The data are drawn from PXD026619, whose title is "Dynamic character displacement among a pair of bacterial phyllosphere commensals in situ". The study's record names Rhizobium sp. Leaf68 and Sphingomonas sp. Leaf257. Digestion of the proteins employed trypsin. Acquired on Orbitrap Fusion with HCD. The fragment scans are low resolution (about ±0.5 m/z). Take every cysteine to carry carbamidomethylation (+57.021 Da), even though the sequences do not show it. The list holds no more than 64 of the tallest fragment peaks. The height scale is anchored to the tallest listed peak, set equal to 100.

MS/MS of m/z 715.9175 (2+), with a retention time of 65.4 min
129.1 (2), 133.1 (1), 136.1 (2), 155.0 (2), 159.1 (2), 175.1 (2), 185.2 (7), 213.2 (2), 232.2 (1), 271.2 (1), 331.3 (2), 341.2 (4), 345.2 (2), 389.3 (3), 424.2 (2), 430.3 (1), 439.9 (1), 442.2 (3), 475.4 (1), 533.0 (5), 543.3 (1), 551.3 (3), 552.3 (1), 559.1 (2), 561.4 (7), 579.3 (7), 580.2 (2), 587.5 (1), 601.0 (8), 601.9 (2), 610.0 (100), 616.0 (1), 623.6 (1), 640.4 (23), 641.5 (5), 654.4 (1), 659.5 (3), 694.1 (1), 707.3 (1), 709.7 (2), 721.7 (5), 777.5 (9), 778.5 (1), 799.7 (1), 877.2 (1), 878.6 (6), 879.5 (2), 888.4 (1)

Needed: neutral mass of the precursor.
Mass (neutral) 1429.820 Da, computed as (m/z − 1.00728) × 2.

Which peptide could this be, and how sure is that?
{"LVPGWTHPIVVGR": 0.99}

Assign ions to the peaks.
610.0: y(11)++
640.4: y(6)+
777.5: y(7)+
185.2: a(2)+
561.4: y(10)++
878.6: y(8)+
641.5: y(6)+ M+1
533.0: y(9)++
659.5: y(12)++
389.3: y(7)++
213.2: b(2)+
159.1: immonium W
879.5: y(8)+ M+1
778.5: y(7)+ M+1